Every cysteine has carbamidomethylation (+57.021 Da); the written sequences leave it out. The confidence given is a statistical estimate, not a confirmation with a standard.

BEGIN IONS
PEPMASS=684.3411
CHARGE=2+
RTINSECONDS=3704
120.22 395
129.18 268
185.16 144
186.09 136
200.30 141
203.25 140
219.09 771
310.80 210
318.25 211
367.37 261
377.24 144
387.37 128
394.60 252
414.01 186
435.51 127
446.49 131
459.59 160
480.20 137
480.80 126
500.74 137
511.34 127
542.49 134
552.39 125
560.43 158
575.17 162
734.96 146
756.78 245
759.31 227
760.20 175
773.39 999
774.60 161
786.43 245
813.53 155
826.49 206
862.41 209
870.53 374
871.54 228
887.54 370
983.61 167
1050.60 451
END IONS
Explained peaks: 773.39 (y7) | 387.37 (y7^2) | 887.54 (y8) | 1050.60 (y9) | 219.09 (b2) | 318.25 (b3) | 129.18 (y1-H2O)
Call: FAVYNPANTWGK
Estimated confidence: highly likely
Lower-ranked matches: none close
Monoisotopic mass: 1366.6670 Da
Backbone bonds with an ion: 4 of 11
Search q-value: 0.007

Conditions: Organism: Methylorubrum extorquens PA1. Proteins were subjected to digestion with trypsin. Spectra from Orbitrap Fusion, fragmentation method HCD. MS2 resolution: low (0.5 m/z tolerance).